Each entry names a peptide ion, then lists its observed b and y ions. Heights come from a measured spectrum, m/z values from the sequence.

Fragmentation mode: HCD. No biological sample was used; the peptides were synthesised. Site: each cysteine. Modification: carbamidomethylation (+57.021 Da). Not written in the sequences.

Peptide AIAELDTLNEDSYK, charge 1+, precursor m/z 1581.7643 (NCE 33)
147.113 14 y1
185.128 36 b2
256.166 45 b3
310.176 20 y2
385.208 84 b4
397.208 42 y3
498.292 31 b5
512.235 57 y4
613.319 24 b6
641.278 48 y5
714.367 48 b7
755.321 100 y6
827.451 10 b8
868.405 55 y7
969.452 74 y8
1084.479 34 y9
1197.563 18 y10
1397.643 11 y12

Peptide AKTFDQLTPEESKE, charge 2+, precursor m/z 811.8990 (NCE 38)
148.060 4 y1
200.139 83 b2
276.155 54 y2
301.187 30 b3
363.187 52 y3
448.255 8 b4
453.240 2 b8++
492.230 33 y4
563.282 14 b5
588.275 4 y10++
621.273 8 y5
674.325 4 b12++
691.341 6 b6
718.325 100 y6
804.425 6 b7
819.373 23 y7
905.473 9 b8
932.457 5 y8
1060.516 3 y9
1131.568 2 b10
1175.543 6 y10
1260.611 2 b11
1322.611 4 y11
1423.659 5 y12

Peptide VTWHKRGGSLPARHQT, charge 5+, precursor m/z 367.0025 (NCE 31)
120.066 51 y1
201.123 6 b2
248.124 7 y2
355.191 42 y6++
385.183 7 y3
430.907 22 b12+++
433.243 27 b7++
436.581 13 y12+++
461.754 12 b8++
482.268 100 y13+++
482.941 24 b13+++
505.270 9 b9++
512.270 31 y10++
541.284 11 y4
544.294 28 y14+++
612.321 21 y5
645.857 8 b12++
654.368 25 y12++
709.374 78 y6
722.898 11 y13++
922.501 5 b8

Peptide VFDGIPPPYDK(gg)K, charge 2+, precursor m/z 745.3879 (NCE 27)
147.113 1 y1
247.144 3 b2
362.171 3 b3
389.251 10 y2
419.193 13 b4
431.227 2 y6++
479.753 17 y7++
504.278 19 y3
532.277 7 b5
764.394 5 y5
861.446 9 y6
958.499 100 y7
1128.605 1 y9
1243.632 2 y10